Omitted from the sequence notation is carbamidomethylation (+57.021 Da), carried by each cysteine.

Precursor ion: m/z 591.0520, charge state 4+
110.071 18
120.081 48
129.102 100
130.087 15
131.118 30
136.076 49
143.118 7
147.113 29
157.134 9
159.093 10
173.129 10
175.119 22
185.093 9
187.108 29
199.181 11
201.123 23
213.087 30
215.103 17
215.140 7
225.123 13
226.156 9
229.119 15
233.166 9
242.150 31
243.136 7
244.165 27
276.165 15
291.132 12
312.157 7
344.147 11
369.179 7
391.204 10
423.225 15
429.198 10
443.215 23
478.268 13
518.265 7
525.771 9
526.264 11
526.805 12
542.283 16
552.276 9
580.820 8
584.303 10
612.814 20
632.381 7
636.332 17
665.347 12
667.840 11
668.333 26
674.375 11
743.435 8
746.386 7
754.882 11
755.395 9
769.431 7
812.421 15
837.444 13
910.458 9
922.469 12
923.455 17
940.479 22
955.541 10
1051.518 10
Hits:
#1 VDIDVPDVGVQGPDWHLKM(+15.99)PK | very strong, 98%
Modified residues: oxidation on M19; Chemical formula: C106H165N27O32S; Calculated mass: 2360.1835 Da; Precursor error: -1.9 ppm; Explained intensity: 42%; Protein match: Neuroblast differentiation-associated protein AHNAK (AHNAK, Q09666); Residues: 3004-3024; Organism: Homo sapiens; Stretches of unproven order: V1-D2, I3-D4, P6-V8, V10-Q11, P13-D14, L17-K18
Labelled peaks:
Imm-H	110.071
y1-H2O	129.102
y1-NH3	130.087
y1	147.113
Imm-W	159.093
a2	187.108
b2	215.103
y2-H2O	226.156
y2	244.165
DVP internal	312.157
DID internal	344.147
PDVG internal	369.179
y3	391.204
b4	443.215
y7++	478.268
b5	542.283
y9++	584.303
y10++	612.814
y5	632.381
y11-H2O++	667.840
y11-NH3++	668.333
y13++	754.882
y6	769.431
b9	910.458

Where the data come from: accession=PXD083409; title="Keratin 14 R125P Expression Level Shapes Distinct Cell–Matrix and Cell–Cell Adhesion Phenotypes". The sample is from Homo sapiens. The sample: material: integrin adhesion complexes from keratinocytes; time: 72 h culture; extract: DTBP-crosslinked integrin adhesion complex isolation, in-gel trypsin digestion. Protein cleavage by trypsin. Source instrument: Q Exactive HF.